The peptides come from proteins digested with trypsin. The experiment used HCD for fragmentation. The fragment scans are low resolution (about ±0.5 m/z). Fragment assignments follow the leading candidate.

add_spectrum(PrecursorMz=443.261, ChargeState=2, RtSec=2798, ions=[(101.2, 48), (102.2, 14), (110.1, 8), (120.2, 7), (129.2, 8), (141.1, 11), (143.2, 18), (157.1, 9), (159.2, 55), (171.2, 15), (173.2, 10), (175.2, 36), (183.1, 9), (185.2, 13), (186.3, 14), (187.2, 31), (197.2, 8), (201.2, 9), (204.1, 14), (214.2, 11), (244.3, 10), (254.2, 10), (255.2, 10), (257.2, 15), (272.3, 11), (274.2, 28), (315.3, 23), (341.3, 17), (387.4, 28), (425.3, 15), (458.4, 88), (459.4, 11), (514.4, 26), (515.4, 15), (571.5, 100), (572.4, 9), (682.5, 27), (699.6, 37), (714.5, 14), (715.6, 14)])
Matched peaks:
ion	m/z
y1 +R	175.2
y2 +V	274.2
y3 +I	387.4
y4 +A	458.4
y5 +L	571.5
y6 +Q	699.6
b2 +DA	187.2
b3 +Q	315.3
y1-H2O	157.1
y2-NH3	257.2
y6-NH3	682.5
a2	159.2
y4 iso1	459.4
y5 iso1	572.4
Shortlist:
- DAQLAIVR 99%
PTMs: none
Chemical formula: C38H68N12O12
Calculated mass: 884.5080 Da
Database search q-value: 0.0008
From protein: FAD-dependent oxidoreductase 2 FAD-binding domain-containing protein (DR_A0238, Q9RYS0)
Position in protein: 442-449
Taxon: Deinococcus radiodurans
Measured neutral mass: 884.507 Da
Stretches of unproven order: D1-A2